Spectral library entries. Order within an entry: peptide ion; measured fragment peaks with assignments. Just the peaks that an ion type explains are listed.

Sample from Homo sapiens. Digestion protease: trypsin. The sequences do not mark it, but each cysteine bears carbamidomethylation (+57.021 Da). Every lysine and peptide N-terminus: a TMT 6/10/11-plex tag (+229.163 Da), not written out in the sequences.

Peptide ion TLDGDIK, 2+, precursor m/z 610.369
229.119 3 internal-LD
230.170 100 whole tag
303.222 14 a1
331.217 35 b1
376.275 38 y1
444.302 15 b2
489.359 77 y2
559.328 60 b3
616.350 4 b4
661.409 40 y4
731.378 63 b5
776.431 19 y5
816.461 3 a6
844.460 6 b6
889.521 14 y6
How sure: almost certain, 99%

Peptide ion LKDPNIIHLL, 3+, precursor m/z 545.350
110.072 100 imm. H
212.103 4 internal-PN
223.155 10 internal-IH-CO
230.171 7 whole tag
245.186 4 y2
251.150 12 internal-IH
325.188 4 internal-PNI
343.254 2 b1
382.246 4 y3
456.799 2 b4^2
626.904 10 b7^2
815.539 36 b3
1026.635 61 b5
1111.727 2 a6
1139.720 33 b6
How sure: almost certain, 99%

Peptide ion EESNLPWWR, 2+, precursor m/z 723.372
112.087 3 imm. R-NH3
158.093 13 y1-NH3
159.092 57 imm. W
175.119 61 y1
230.170 48 whole tag
256.145 18 internal-PW-CO
284.139 35 internal-PW
331.218 11 a1
344.172 31 y2-NH3
359.212 24 b1
361.197 14 y2
373.167 3 internal-WW
460.262 5 a2
470.220 3 internal-PWW
488.258 19 b2
530.255 3 y3-NH3
575.288 15 b3
627.304 31 y4-NH3
644.330 32 y4
661.336 16 a4
671.323 5 b4-H2O
689.330 100 b4
757.410 16 y5
774.420 29 a5
802.414 79 b5
854.430 3 y6-NH3
899.466 8 b6
958.495 23 y7
1057.555 11 a7
1085.545 10 b7
1087.528 24 y8
How sure: almost certain, 99%

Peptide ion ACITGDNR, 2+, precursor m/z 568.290
112.087 10 imm. R-NH3
133.043 2 imm. C(cam)
157.108 1 y1-H2O
158.092 11 y1-NH3
159.075 1 internal-TG
175.119 39 y1
230.170 43 whole tag
272.135 31 y2-NH3
273.212 10 a1
274.101 2 internal-TGD
289.162 100 y2
301.207 16 b1
433.244 9 a2
461.239 30 b2
545.230 2 y5-NH3
546.325 12 a3
562.257 3 y5
574.318 12 b3
675.366 10 b4
732.390 5 b5
835.364 5 y7
847.417 29 b6
How sure: almost certain, 99%